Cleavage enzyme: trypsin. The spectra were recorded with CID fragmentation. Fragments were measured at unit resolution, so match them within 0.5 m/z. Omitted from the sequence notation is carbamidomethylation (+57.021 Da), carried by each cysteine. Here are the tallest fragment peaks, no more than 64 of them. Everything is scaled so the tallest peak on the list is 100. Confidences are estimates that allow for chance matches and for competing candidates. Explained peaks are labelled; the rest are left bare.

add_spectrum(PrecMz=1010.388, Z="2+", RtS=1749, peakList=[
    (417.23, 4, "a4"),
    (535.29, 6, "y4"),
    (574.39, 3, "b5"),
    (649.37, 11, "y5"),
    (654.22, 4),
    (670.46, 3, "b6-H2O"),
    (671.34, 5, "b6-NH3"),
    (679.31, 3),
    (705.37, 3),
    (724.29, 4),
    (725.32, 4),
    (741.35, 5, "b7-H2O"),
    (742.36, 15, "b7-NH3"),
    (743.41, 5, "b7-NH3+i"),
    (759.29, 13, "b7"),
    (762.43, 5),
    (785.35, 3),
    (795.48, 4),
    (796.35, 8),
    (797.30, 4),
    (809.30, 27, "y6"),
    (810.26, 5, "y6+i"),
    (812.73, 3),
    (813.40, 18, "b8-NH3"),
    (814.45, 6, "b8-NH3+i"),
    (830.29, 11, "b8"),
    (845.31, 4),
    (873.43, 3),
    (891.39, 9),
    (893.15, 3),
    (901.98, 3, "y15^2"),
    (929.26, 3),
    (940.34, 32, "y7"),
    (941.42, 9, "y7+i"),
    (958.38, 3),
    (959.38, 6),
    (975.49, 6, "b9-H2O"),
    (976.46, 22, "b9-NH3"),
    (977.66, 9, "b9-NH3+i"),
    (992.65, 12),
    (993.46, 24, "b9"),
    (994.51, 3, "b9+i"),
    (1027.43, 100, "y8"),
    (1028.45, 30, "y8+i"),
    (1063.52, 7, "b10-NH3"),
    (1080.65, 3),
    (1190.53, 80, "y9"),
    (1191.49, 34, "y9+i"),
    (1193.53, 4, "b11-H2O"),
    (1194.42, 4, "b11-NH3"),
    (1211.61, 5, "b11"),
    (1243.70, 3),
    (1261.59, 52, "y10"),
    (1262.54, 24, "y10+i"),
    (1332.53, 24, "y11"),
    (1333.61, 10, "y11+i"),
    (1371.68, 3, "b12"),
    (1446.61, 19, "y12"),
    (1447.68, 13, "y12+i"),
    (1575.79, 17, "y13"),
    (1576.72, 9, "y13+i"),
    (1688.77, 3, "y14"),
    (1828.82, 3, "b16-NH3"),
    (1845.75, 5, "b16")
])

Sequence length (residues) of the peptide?
Number of residues: 17.

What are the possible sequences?
  GCNIENAAYSMCNCAER (near certain, 99%)

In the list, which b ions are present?
b5, b7, b8, b9, b11, b12 and b16.